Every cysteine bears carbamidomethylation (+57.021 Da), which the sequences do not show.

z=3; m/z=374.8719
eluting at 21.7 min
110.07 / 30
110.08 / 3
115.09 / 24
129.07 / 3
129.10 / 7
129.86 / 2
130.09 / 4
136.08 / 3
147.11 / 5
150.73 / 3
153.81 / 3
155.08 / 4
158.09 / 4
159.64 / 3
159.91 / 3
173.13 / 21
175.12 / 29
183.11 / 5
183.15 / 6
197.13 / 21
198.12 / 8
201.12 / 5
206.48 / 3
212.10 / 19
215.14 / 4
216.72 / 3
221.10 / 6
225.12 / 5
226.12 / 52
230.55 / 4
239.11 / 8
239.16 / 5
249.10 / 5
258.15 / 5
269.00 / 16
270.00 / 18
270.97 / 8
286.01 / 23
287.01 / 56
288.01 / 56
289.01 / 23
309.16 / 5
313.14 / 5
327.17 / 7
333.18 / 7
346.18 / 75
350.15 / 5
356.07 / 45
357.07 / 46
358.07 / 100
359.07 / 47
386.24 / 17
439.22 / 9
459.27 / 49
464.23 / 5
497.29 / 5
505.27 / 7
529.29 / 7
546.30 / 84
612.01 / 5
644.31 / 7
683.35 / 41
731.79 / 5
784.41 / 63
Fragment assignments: 175.12 = y(1) +R | 346.18 = y(3) +GN | 459.27 = y(4) +L | 546.30 = y(5) +S | 683.35 = y(6) +H | 784.41 = y(7) +T | 158.09 = y(1)-NH3 | 333.18 = y(6)-H2O 2+ | 183.15 = a(2) | 258.15 = internal-SLG | 309.16 = internal-PQT-H2O | 327.17 = internal-PQT | 464.23 = internal-PQTH | 110.07 = Imm-H
Peptide candidates:
* LPQTHSLGNR (99%)
Calculated mass: 1121.5942 Da; Bonds covered: 6 of 9; Order not fixed by the main ion series: L1-Q3, G8-N9

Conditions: The sample was prepared from Homo sapiens. Fragmentation: HCD.